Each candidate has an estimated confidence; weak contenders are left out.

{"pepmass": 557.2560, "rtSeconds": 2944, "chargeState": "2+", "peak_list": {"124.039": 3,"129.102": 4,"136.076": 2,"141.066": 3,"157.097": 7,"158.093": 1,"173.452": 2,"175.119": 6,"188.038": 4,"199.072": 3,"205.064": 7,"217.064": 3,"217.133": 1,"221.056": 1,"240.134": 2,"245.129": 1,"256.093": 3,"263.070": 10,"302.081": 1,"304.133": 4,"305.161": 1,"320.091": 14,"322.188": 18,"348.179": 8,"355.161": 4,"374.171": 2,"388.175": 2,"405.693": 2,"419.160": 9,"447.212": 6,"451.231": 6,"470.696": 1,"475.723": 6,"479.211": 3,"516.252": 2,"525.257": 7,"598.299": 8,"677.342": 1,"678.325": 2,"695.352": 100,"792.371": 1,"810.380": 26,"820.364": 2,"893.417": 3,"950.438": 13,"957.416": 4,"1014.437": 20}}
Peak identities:
175.12 → y1
322.19 → y2
451.23 → y3
598.30 → y4
695.35 → y5
348.18 → y5²⁺
810.38 → y6
405.69 → y6²⁺
957.42 → y7
479.21 → y7²⁺
1014.44 → y8
157.10 → b2
304.13 → b3
419.16 → b4
158.09 → y1-NH3
305.16 → y2-NH3
677.34 → y5-H2O
678.33 → y5-NH3
792.37 → y6-H2O
893.42 → y7-CH4SO
447.21 → y7-CH4SO²⁺
470.70 → y7-NH3²⁺
950.44 → y8-CH4SO
240.13 → b3-CH4SO
355.16 → b4-CH4SO
129.10 → a2
525.26 → parent-CH4SO²⁺
205.06 → internal GM(ox)
217.13 → internal PF-CO
245.13 → internal PF
263.07 → internal M(ox)D
320.09 → internal GM(ox)D
374.17 → internal PFE
Possible sequences: {"VGM(ox)DPFEFR": "99%"}
Formula: C50H72N12O15S
Calculated mass: 1112.4961 Da
Matched intensity: 89%
Backbone bonds with an ion: 8 of 8
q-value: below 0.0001
Source protein: Aldehyde oxidoreductase (SMUL_2101, A0AA86AMD8)
Protein's organism: Sulfurospirillum multivorans
Neutral mass: 1112.497 Da
Order not fixed by the main ion series: none

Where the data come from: Species in the dataset: Sulfurospirillum multivorans and Sulfurospirillum cavolei NBRC 109482. The sample: material: cells; extract: crude extract, short SDS gel cleanup. Protease for the digest: trypsin. Recorded with HCD fragmentation (instrument: Orbitrap Fusion).